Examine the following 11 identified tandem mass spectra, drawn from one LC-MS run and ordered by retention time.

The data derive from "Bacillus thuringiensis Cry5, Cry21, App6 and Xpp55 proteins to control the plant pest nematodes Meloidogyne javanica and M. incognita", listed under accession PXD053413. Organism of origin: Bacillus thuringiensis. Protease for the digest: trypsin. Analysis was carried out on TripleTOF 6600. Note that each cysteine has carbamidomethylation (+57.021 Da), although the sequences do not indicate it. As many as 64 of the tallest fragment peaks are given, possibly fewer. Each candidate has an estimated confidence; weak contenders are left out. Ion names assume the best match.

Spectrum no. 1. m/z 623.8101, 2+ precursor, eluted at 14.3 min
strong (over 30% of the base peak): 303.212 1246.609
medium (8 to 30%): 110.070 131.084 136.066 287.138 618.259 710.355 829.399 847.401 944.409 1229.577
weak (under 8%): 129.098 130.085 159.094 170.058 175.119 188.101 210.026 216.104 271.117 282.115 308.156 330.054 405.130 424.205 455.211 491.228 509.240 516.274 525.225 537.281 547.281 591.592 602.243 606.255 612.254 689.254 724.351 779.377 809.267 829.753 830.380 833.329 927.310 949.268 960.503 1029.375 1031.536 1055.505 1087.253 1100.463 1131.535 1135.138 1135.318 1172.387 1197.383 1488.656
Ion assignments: 175.119: y1 | 303.212: y2 | 547.281: y4 | 710.355: y5 | 847.401: y6 | 424.205: y6^2+ | 960.503: y7 | 1031.536: y8 | 516.274: y8^2+ | 287.138: b3 | 537.281: b5 | 829.399: b7 | 944.409: b8 | 830.380: y6-NH3 | 1055.505: b9-NH3 | 188.101: a2 | 110.070: immonium H
Hits:
  NTAIHYEDKR (0.99)
PTMs: none
Chemical formula: C53H83N17O18
Share of listed intensity explained: 39%
Bonds covered: 8 of 9
Order taken from the database: N1-T2

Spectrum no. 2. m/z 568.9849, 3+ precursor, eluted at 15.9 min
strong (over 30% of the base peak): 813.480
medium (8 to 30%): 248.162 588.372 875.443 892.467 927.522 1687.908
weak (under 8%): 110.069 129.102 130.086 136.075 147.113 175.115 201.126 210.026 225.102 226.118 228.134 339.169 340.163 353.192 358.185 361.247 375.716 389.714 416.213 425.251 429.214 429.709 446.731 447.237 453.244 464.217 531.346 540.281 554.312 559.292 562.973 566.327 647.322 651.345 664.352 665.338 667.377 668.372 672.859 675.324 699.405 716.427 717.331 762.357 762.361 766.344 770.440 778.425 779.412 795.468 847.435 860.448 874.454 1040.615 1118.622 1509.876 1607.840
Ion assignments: 147.113: y1 | 248.162: y2 | 361.247: y3 | 531.346: y5 | 588.372: y6 | 716.427: y7 | 813.480: y8 | 927.522: y9 | 1040.615: y10 | 225.102: b2 | 353.192: b3 | 665.338: b6 | 778.425: b7 | 389.714: b7^2+ | 892.467: b8 | 446.731: b8^2+ | 559.292: b10^2+ | 672.859: b13^2+ | 129.102: y1-H2O | 130.086: y1-NH3 | 699.405: y7-NH3 | 795.468: y8-H2O | 668.372: y13-NH3^2+ | 647.322: b6-H2O | 874.454: b8-H2O | 875.443: b8-NH3 | 664.352: b13-NH3^2+ | 562.973: prec-H2O^3+ | 226.118: internal PQ | 228.134: internal LN | 340.163: internal NPQ | 453.244: internal QLNP | 540.281: internal PSQLN | 566.327: internal PQGGII | 110.069: immonium H
Hits:
  HSKPSQLNPQGGIITK (0.99)
PTMs: none
Chemical formula: C74H125N23O23
Share of listed intensity explained: 75%
Bonds covered: 11 of 15
Protein match: Large ribosomal subunit protein uL24 (rplX, Q6HPP7)
Taxon: Bacillus thuringiensis
Order taken from the database: H1-S2, P4-Q6, G12-I13

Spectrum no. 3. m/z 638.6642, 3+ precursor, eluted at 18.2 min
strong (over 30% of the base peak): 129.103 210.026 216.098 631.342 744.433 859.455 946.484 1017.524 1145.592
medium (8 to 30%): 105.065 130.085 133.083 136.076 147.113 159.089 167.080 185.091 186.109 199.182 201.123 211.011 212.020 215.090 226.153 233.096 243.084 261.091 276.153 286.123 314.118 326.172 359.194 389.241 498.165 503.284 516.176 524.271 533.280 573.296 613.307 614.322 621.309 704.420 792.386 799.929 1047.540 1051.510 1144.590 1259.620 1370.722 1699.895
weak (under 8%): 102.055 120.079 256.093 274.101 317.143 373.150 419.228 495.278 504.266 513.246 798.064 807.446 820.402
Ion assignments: 147.113: y1 | 419.228: y4 | 946.484: y9 | 1047.540: y10 | 524.271: y10^2+ | 1144.590: y11 | 216.098: b2 | 317.143: b3 | 129.103: y1-H2O | 130.085: y1-NH3
Hits:
  SQTDIPKPTADDLINTGK (0.90)
PTMs: none
Chemical formula: C81H136N22O31
Share of listed intensity explained: 20%
Bonds covered: 7 of 17
Order taken from the database: S1-Q2, D4-K7, A10-I14, N15-G17

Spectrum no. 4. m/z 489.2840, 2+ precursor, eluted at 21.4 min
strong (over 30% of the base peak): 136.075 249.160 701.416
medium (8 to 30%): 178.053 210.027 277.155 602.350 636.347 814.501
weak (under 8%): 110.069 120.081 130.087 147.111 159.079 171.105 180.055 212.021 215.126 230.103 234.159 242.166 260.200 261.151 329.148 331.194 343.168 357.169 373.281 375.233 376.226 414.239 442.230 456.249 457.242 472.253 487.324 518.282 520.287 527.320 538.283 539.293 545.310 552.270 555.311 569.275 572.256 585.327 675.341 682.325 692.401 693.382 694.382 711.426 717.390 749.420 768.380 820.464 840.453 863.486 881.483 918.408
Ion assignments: 147.111: y1 | 260.200: y2 | 373.281: y3 | 487.324: y4 | 602.350: y5 | 701.416: y6 | 814.501: y7 | 277.155: b2 | 376.226: b3 | 130.087: y1-NH3 | 585.327: y5-NH3 | 249.160: a2 | 329.148: internal VDN | 442.230: internal IVDN | 136.075: immonium Y
Hits:
  YIVDNLLK (0.99)
PTMs: none
Chemical formula: C46H76N10O13
Share of listed intensity explained: 68%
Bonds covered: 7 of 7
Order taken from the database: none

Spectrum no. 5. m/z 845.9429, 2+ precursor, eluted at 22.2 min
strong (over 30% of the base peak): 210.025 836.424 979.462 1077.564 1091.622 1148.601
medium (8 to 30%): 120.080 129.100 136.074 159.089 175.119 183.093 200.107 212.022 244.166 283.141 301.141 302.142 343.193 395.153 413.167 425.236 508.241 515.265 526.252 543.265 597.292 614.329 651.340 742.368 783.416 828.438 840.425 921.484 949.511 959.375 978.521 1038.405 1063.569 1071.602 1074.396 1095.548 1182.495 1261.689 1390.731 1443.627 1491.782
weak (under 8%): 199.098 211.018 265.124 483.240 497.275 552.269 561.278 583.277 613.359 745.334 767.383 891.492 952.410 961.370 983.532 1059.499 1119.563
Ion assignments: 175.119: y1 | 552.269: y4 | 651.340: y5 | 836.424: y7 | 949.511: y8 | 1077.564: y9 | 1148.601: y10 | 1261.689: y11 | 1390.731: y12 | 1491.782: y13 | 200.107: b2 | 742.368: b7 | 283.141: b3-H2O | 413.167: b4-NH3 | 526.252: b5-NH3 | 597.292: b6-NH3 | 120.080: immonium F
Hits:
  QATELAQLGQVTFER (0.99)
PTMs: none
Chemical formula: C73H119N21O25
Share of listed intensity explained: 41%
Bonds covered: 10 of 14
Order taken from the database: Q1-A2, G9-Q10, T12-E14

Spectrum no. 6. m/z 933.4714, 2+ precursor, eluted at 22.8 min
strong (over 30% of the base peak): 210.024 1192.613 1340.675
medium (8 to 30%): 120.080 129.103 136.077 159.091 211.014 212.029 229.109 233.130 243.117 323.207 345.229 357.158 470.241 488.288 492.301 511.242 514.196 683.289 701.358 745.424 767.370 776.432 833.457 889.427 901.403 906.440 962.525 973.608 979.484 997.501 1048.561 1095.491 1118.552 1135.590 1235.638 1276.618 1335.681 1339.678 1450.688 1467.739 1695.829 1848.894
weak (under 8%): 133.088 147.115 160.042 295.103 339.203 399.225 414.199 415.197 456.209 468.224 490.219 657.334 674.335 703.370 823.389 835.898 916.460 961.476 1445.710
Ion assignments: 345.229: y3 | 492.301: y4 | 833.457: y8 | 1048.561: y10 | 1135.590: y11 | 1192.613: y12 | 1339.678: y13 | 1467.739: y14 | 1695.829: y16 | 674.335: b6 | 1118.552: y11-NH3 | 357.158: internal PMQ | 488.288: internal QVFL | 120.080: immonium F
Hits:
  LGPMQFGSSQGGQVFLGR (0.99)
PTMs: none
Chemical formula: C82H128N24O24S
Share of listed intensity explained: 33%
Bonds covered: 9 of 17
Protein match: ATP-dependent zinc metalloprotease FtsH (ftsH, A0A9X7FUZ5)
Taxon: Bacillus thuringiensis
Order taken from the database: L1-G2, P3-M4, S9-Q10, G11-V14, L16-R18

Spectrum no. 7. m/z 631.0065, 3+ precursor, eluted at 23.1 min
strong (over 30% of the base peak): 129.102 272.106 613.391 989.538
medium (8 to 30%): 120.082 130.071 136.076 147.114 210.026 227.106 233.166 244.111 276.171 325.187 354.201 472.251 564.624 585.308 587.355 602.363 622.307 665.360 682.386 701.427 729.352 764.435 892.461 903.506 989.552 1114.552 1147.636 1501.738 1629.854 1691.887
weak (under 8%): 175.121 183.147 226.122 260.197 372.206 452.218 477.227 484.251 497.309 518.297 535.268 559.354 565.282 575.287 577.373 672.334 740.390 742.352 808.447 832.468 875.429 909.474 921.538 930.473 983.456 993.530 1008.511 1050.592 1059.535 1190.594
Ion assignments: 175.121: y1 | 602.363: y5 | 701.427: y6 | 832.468: y7 | 903.506: y8 | 1691.887: y15 | 875.429: b8 | 1059.535: b10 | 1190.594: b11 | 672.334: b13-NH3^2+ | 729.352: b14-H2O^2+ | 120.082: immonium F
Hits:
  AKPTNSEFIAMVADKLR (0.90)
PTMs: none
Chemical formula: C83H139N23O25S
Share of listed intensity explained: 15%
Bonds covered: 7 of 16
Order taken from the database: A1-K2, P3-F8, A13-L16

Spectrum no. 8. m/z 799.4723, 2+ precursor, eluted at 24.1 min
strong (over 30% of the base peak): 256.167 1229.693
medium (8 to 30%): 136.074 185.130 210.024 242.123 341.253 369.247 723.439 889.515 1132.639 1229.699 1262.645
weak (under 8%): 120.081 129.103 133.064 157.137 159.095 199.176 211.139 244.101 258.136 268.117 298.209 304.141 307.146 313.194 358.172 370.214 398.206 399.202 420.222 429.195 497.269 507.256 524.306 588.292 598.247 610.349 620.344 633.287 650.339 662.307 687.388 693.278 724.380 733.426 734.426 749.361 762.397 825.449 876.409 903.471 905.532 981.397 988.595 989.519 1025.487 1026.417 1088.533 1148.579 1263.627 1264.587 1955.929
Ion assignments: 307.146: y2 | 420.222: y3 | 507.256: y4 | 620.344: y5 | 733.426: y6 | 889.515: y8 | 988.595: y9 | 1132.639: y11 | 1229.693: y12 | 185.130: b2 | 256.167: b3 | 369.247: b4 | 610.349: b7 | 129.103: y1-H2O | 734.426: y15-NH3^2+ | 341.253: a4 | 398.206: internal PGSVG | 497.269: internal PGSVGV
Hits:
  LAAIPGSVGVIISICK (0.99)
PTMs: only the fixed ones
Chemical formula: C72H128N18O20S
Share of listed intensity explained: 54%
Bonds covered: 11 of 15
Order taken from the database: L1-A2, G6-S7, G9-V10, C15-K16

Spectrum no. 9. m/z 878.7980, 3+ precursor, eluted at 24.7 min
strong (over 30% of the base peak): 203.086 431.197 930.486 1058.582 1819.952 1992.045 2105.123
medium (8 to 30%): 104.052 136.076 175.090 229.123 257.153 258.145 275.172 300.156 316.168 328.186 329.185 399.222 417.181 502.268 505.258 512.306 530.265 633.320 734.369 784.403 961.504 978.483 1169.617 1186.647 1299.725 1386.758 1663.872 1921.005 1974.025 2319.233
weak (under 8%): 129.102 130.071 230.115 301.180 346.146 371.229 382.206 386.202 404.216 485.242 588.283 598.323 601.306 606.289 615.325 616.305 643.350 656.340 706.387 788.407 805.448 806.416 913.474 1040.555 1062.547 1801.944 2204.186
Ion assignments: 275.172: y2 | 404.216: y3 | 505.258: y4 | 633.320: y5 | 734.369: y6 | 1992.045: y18 | 2105.123: y19 | 2204.186: y20 | 2319.233: y21 | 203.086: b2 | 316.168: b3 | 431.197: b4 | 530.265: b5 | 643.350: b6 | 129.102: y1-H2O | 258.145: y2-NH3 | 386.202: y3-H2O | 1974.025: y18-H2O | 175.090: a2 | 502.268: a5 | 300.156: internal ALD | 328.186: internal LDV | 329.185: internal SLQ | 371.229: internal VIGT | 399.222: internal ALDV | 104.052: immonium M | 136.076: immonium Y
Hits:
  MALDVIGTGVYNSLQKPITQTEQK (0.90)
PTMs: none
Chemical formula: C115H192N30O38S
Share of listed intensity explained: 49%
Bonds covered: 10 of 23
Order taken from the database: M1-A2, G7-I18, Q23-K24

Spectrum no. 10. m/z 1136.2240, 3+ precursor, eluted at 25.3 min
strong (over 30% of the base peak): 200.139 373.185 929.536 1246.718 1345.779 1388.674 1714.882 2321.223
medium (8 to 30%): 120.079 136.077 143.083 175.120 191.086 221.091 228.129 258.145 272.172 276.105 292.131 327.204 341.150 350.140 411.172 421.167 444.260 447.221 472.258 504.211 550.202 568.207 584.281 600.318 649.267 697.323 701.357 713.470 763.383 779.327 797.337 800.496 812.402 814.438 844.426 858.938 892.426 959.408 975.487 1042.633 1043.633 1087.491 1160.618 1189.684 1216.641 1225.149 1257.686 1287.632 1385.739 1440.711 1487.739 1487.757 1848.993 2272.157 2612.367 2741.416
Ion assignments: 175.120: y1 | 713.470: y6 | 800.496: y7 | 929.536: y8 | 1042.633: y9 | 1189.684: y10 | 1246.718: y11 | 1345.779: y12 | 1848.993: y16 | 1160.618: y20^2+ | 276.105: b3 | 568.207: b5 | 200.139: y3-NH3^2+ | 550.202: b5-H2O | 649.267: b6-H2O | 191.086: a2 | 373.185: internal QPF | 447.221: internal GFIE | 472.258: internal PFQV | 504.211: internal PDQY | 120.079: immonium F | 136.077: immonium Y
Hits:
  SMGYEVEYQPFQVPDQYVGFIESPLSIKR (0.90)
PTMs: none
Chemical formula: C157H232N36O47S
Share of listed intensity explained: 47%
Bonds covered: 12 of 28
Order taken from the database: S1-G3, Y4-E5, V6-Q9, P10-V13, P14-Y17, P24-K28

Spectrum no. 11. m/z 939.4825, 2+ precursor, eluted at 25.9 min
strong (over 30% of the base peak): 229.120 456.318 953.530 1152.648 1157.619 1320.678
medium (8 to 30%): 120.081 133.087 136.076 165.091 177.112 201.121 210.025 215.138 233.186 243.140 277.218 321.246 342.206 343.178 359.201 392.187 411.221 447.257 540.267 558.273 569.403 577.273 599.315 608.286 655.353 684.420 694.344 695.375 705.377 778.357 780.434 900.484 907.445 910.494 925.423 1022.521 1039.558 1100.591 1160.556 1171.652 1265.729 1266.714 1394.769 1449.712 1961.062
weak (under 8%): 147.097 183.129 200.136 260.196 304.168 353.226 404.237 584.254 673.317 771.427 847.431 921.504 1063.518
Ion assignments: 260.196: y2 | 456.318: y4 | 569.403: y5 | 684.420: y6 | 953.530: y9 | 1100.591: y10 | 1157.619: y11 | 1320.678: y12 | 1449.712: y13 | 229.120: b2 | 342.206: b3 | 558.273: b5 | 778.357: b7 | 925.423: b8 | 411.221: b4-H2O | 540.267: b5-H2O | 201.121: a2 | 120.081: immonium F | 136.076: immonium Y
Hits:
  DLLSEYGFPGDDIPVIK (0.99)
PTMs: none
Chemical formula: C87H132N18O28
Share of listed intensity explained: 46%
Bonds covered: 11 of 16
Protein match: Elongation factor Tu (tuf, Q6HPR0)
Taxon: Bacillus thuringiensis
Order taken from the database: D1-L2, P9-D11, P14-V15, I16-K17